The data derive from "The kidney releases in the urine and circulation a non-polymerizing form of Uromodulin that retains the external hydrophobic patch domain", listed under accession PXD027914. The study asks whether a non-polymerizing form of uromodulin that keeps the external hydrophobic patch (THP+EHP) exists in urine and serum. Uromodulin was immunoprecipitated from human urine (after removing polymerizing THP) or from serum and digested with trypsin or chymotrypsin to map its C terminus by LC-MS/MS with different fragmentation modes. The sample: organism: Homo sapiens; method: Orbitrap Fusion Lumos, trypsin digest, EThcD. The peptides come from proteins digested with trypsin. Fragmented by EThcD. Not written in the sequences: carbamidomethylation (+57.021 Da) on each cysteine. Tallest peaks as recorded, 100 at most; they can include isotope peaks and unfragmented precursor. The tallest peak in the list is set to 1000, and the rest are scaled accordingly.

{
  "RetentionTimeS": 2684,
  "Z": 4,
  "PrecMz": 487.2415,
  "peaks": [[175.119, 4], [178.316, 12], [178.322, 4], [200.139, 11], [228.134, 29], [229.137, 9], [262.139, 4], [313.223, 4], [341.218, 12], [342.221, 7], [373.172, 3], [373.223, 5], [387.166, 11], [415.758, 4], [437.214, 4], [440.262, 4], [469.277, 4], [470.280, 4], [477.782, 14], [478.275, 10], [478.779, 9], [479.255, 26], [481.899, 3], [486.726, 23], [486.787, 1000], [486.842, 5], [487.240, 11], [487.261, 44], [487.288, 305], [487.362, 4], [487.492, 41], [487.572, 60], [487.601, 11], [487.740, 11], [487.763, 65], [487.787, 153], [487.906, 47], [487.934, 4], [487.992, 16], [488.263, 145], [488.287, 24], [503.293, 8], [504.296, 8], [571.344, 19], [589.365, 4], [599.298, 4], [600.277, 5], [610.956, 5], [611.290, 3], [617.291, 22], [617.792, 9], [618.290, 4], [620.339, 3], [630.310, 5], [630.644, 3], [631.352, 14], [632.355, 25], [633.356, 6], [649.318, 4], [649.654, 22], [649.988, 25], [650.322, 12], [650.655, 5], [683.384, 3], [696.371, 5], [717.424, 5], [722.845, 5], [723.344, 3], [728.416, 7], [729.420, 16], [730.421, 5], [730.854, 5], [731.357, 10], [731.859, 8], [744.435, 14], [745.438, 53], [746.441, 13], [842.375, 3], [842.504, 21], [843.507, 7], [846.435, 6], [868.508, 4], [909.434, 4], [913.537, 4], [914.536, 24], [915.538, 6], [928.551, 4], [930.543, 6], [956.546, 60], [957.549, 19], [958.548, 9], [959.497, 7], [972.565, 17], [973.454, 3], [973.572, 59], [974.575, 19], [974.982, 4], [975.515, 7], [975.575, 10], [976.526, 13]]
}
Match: VKFMHCLPAFHNSETK
Conf.: 0.90
Chemical formula: C87H132N24O23S2; Monoisotopic mass: 1944.9339 Da; Bond coverage: 1 of 15; Residues whose order the peaks leave open: K2-K16
Marked peaks: prec^4 487.240, z(15)^3 610.956, prec^3 649.318, z(15)^3+i 611.290
Probably mixed in: NLLQTNIR [z=2] - y(1) 175.119, b(2) 228.134, b(3) 341.218, b(4) 469.277, y(4) 503.293, y(5) 631.352, y(6) 744.435